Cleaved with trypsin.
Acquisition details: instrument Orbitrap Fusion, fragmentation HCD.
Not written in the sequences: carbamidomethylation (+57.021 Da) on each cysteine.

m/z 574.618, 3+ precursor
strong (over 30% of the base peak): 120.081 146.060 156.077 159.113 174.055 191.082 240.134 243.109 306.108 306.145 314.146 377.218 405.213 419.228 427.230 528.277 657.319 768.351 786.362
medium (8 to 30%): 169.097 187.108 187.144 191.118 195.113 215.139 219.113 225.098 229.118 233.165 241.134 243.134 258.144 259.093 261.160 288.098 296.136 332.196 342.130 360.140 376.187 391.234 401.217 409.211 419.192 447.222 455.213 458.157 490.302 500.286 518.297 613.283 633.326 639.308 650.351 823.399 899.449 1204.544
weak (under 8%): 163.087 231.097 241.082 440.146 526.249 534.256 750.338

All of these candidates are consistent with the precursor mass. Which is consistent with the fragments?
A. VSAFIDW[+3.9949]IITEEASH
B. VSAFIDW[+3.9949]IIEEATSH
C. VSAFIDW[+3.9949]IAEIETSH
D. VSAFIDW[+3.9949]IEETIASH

D, that is, VSAFIDW[+3.9949]IEETIASH. The number of matched b and y ions is 12 for A, 11 for B, 11 for C and 15 for D.

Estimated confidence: strong, 90%
Peak labels: 120.081 Imm-F, 156.077 y1, 159.113 a2, 169.097 b2-H2O, 187.108 b2, 187.144 internal-TI-CO, 191.118 internal-AF-CO, 215.139 internal-TI, 219.113 internal-AF, 225.098 y2-H2O, 229.118 internal-ID, 231.097 internal-ET, 233.165 internal-FI-CO, 240.134 b3-H2O, 241.082 internal-EE-H2O, 243.109 y2, 243.134 internal-IE, 258.144 b3, 259.093 internal-EE, 261.160 internal-FI, 296.136 y3-H2O, 306.108 internal-DW[+3.9949], 306.145 internal-SAF, 314.146 y3, 332.196 internal-AFI, 342.130 internal-EET-H2O, 360.140 internal-EET, 376.187 internal-FID, 377.218 a4, 405.213 b4, 419.192 internal-IDW[+3.9949], 419.228 internal-SAFI, 427.230 y4, 447.222 internal-AFID, 490.302 a5, 500.286 b5-H2O, 518.297 b5, 528.277 y5, 633.326 b6, 639.308 y6-H2O, 657.319 y6, 768.351 y7-H2O, 786.362 y7, 823.399 b7, 899.449 y8, 1204.544 y10